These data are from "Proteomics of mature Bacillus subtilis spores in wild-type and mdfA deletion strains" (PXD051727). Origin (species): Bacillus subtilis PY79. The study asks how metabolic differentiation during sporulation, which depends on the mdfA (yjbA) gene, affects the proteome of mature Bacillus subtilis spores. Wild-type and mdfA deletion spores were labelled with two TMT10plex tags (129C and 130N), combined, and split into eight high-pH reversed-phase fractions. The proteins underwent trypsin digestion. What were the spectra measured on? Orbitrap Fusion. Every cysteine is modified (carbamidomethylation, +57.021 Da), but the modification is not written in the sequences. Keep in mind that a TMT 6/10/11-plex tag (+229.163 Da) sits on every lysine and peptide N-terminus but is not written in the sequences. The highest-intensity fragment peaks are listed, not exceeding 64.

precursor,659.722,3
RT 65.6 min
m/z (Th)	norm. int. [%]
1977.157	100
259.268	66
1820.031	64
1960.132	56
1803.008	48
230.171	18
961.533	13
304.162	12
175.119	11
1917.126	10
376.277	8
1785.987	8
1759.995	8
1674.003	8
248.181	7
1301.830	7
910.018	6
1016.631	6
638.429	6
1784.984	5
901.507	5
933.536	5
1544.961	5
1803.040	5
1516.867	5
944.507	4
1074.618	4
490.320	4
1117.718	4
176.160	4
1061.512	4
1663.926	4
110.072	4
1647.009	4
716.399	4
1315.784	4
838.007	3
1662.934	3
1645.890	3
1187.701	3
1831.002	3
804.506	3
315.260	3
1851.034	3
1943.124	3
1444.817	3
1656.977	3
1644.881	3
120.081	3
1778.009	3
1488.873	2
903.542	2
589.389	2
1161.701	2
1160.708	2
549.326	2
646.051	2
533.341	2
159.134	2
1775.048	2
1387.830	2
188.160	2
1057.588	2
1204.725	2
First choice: FREAVEILKEER, 99%
Modifications: only the fixed ones; Formula: C83[13C]8H151N21[15N]2O25; Theoretical neutral mass: 1976.1461 Da; Matched intensity: 36%; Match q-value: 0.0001; From protein: Protein CotJC (cotJC, Q45538); Protein positions: 172-183; Species: Bacillus subtilis; Precursor neutral mass: 1976.144 Da
Assigned peaks: [(120.081, "imm. F"), (175.119, "y1"), (230.171, "whole tag"), (304.162, "y2"), (533.341, "b2"), (716.399, "b4-17"), (903.542, "y5"), (933.536, "a6"), (944.507, "b6-17"), (961.533, "b6"), (1016.631, "y6"), (1057.588, "b7-17"), (1074.618, "b7"), (1187.701, "b8"), (1315.784, "y9"), (1444.817, "y10"), (1544.961, "b9"), (1656.977, "b10-17"), (1674.003, "b10"), (1775.048, "a11"), (1803.040, "b11"), (1977.157, "p")]